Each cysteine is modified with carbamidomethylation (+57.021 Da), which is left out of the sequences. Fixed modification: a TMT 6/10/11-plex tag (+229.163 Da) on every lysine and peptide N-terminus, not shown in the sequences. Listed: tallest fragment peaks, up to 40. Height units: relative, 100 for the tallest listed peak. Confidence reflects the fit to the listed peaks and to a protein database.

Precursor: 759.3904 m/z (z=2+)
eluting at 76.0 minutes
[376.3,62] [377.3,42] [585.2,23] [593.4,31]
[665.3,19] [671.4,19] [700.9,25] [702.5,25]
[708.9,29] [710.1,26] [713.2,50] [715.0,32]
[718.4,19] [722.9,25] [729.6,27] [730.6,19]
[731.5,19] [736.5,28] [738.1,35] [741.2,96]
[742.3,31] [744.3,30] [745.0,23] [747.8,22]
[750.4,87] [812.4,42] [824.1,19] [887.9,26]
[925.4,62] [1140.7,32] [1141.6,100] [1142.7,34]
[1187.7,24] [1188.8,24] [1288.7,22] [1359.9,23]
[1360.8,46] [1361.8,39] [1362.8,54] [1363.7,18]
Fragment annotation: {"593.4": "y5", "665.3": "b3", "750.4": "precursor-H2O^2", "812.4": "b4", "925.4": "b5", "1141.6": "y9", "1142.7": "y9 13C"}
Putative IDs: {"FCQFLPSFSR": "90%"}
Modified residues: only the fixed ones
Formula: C68[13C]4H105N16[15N]O17S
Calculated monoisotopic mass: 1516.7700 Da
Matched intensity: 27%
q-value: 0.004
From protein: Histone acetyltransferase type B catalytic subunit (Hat1, Q8BY71)

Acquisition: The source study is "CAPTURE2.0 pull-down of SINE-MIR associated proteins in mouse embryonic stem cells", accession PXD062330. The sample originates from Mus musculus. The study asks which proteins associate with MIR (a SINE transposable element family) in mouse embryonic stem cells. Cell lines expressing biotinylated dCas9 with MIR-targeting sgRNAs were used for CAPTURE2.0 biotin pull-down, and the captured proteins were quantified by TMT-labelled mass spectrometry, with the conditions multiplexed in one run. Conditions of this sample: strain: embryonic stem cells; material: cells; extract: CAPTURE2.0 biotin pull-down (biotinylated dCas9 with MIR-targeting sgRNAs). Protein digestion was performed with trypsin. Fragmentation: CID; instrument: Orbitrap Eclipse. Fragment m/z values are accurate only to about 0.5.